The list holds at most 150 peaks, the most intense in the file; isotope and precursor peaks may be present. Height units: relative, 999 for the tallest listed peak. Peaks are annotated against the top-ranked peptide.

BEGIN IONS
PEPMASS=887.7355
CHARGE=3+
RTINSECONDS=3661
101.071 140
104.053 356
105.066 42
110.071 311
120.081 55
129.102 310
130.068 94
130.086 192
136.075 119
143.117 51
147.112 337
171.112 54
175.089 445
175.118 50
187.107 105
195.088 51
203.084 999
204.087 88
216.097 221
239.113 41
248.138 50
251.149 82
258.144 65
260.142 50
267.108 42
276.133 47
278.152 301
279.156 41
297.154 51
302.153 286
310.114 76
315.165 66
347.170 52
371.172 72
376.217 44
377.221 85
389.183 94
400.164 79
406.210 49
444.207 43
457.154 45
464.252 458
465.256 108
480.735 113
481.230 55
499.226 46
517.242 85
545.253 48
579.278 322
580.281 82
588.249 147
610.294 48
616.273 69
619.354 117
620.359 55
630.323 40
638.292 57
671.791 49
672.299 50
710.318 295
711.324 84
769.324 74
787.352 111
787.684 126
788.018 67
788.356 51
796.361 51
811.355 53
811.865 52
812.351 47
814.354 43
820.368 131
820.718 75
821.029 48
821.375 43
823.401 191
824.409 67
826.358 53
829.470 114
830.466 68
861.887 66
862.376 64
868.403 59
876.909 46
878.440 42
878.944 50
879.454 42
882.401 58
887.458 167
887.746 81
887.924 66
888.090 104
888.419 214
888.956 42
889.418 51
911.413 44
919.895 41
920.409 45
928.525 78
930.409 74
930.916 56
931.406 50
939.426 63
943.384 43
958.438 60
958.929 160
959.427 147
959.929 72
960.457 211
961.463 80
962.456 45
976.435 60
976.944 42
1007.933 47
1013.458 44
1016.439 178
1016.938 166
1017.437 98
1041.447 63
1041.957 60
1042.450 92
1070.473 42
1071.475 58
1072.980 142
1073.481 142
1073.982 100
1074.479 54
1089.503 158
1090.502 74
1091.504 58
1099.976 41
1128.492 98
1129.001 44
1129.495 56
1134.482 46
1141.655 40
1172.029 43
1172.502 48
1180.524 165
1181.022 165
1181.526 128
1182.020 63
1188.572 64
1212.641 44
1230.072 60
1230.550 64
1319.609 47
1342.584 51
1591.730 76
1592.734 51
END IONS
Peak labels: 147.112 (y1), 278.152 (y2), 377.221 (y3), 464.252 (y4), 579.278 (y5), 710.318 (y6), 823.401 (y7), 960.457 (y8), 480.735 (y8^2+), 1089.503 (y9), 545.253 (y9^2+), 1188.572 (y10), 1319.609 (y11), 1591.730 (y14), 796.361 (y14^2+), 861.887 (y15^2+), 930.409 (y16^2+), 958.929 (y17^2+), 1016.439 (y18^2+), 1072.980 (y19^2+), 1180.524 (y21^2+), 1230.072 (y22^2+), 203.084 (b2), 302.153 (b3), 389.183 (b4), 517.242 (b5), 630.323 (b6), 939.426 (b9), 1070.473 (b10), 1342.584 (b13), 671.791 (b13^2+), 919.895 (b17^2+), 976.435 (b18^2+), 129.102 (y1-H2O), 130.086 (y1-NH3), 260.142 (y2-H2O), 787.352 (y14-H2O^2+), 1007.933 (y18-NH3^2+), 1128.492 (y20-NH3^2+), 371.172 (b4-H2O), 499.226 (b5-H2O), 1134.482 (b21-NH3^2+), 175.089 (a2), 143.117 (int(AV-CO)), 171.112 (int(AV)), 187.107 (int(VS)), 195.088 (int(GH)), 216.097 (int(SQ)), 239.113 (int(EH-CO)), 251.149 (int(HL)), 258.144 (int(AVS)), 267.108 (int(EH)), 297.154 (int(VSQ-H2O)), 310.114 (int(DGH)), 315.165 (int(VSQ)), 444.207 (int(SQID)), 101.071 (Q immonium), 104.053 (M immonium), 110.071 (H immonium), 204.087 (b2 isotope), 279.156 (y2 isotope), 465.256 (y4 isotope), 580.281 (y5 isotope), 711.324 (y6 isotope), 824.409 (y7 isotope), 930.916 (y16^2+ isotope), 959.427 (y17^2+ isotope), 959.929 (y17^2+ 2nd isotope), 961.463 (y8 isotope), 976.944 (b18^2+ isotope), 1016.938 (y18^2+ isotope), 1017.437 (y18^2+ 2nd isotope), 1073.481 (y19^2+ isotope), 1073.982 (y19^2+ 2nd isotope), 1074.479 (y19^2+ 3rd isotope), 1090.502 (y9 isotope), 1091.504 (y9 2nd isotope), 1129.001 (y20-NH3^2+ isotope), 1129.495 (y20-NH3^2+ 2nd isotope), 1181.022 (y21^2+ isotope), 1181.526 (y21^2+ 2nd isotope), 1182.020 (y21^2+ 3rd isotope), 1592.734 (y14 isotope)
Proposed sequence: MAVSQIDGHMSGQMVEHLMN[Deamidated]SVMK (high, 99%)
PTMs: deamidation on N20
Calculated mass: 2660.1889 Da
Precursor error: -1.6 ppm
Explained intensity: 71%
Cleavages seen: 20 of 23
Protein match: A-kinase anchor protein 3 (AKAP3, O75969)
Location: 656-679
Precursor neutral mass: 2660.185 Da

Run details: The sample under study is from Homo sapiens. The sample: material: ejaculated spermatozoa. The digestion used trypsin. The fragments were produced by HCD.